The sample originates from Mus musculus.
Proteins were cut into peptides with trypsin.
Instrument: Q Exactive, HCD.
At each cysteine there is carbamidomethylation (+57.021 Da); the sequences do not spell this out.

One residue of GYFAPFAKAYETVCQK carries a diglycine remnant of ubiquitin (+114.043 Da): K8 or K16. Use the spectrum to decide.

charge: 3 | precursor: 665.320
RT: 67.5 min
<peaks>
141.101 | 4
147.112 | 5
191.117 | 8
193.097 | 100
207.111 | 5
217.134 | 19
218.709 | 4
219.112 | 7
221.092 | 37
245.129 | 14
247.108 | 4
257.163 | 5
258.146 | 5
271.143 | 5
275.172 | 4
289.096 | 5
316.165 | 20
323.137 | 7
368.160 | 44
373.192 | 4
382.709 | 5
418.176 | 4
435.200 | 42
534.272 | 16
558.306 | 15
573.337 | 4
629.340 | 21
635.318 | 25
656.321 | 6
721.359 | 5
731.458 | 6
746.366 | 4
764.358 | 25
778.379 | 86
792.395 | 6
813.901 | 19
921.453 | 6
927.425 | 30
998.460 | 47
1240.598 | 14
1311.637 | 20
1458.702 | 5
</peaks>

The fragment evidence, y3 at 435.200, y7 at 927.425 and y8 at 998.460, agrees with K8 but not with K16. The site turns out to be K8: GYFAPFAK(+114.04)AYETVCQK.

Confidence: almost certain
What each peak is: y1 = 147.112 | y2 = 275.172 | y3 = 435.200 | y4 = 534.272 | y5 = 635.318 | y6 = 764.358 | y7 = 927.425 | y8 = 998.460 | y9 = 1240.598 | y10 = 1311.637 | y10^2 = 656.321 | y11 = 1458.702 | y12^2 = 778.379 | y13^2 = 813.901 | b2 = 221.092 | b3 = 368.160 | y2-18 = 257.163 | y2-17 = 258.146 | y3-17 = 418.176 | a2 = 193.097 | internal-FA-28 = 191.117 | internal-PF-28 = 217.134 | internal-FA = 219.112 | internal-PF = 245.129 | internal-CQ = 289.096 | internal-FAP = 316.165 | internal-PFAK(+114.04) = 558.306 | internal-PFAK(+114.04)A = 629.340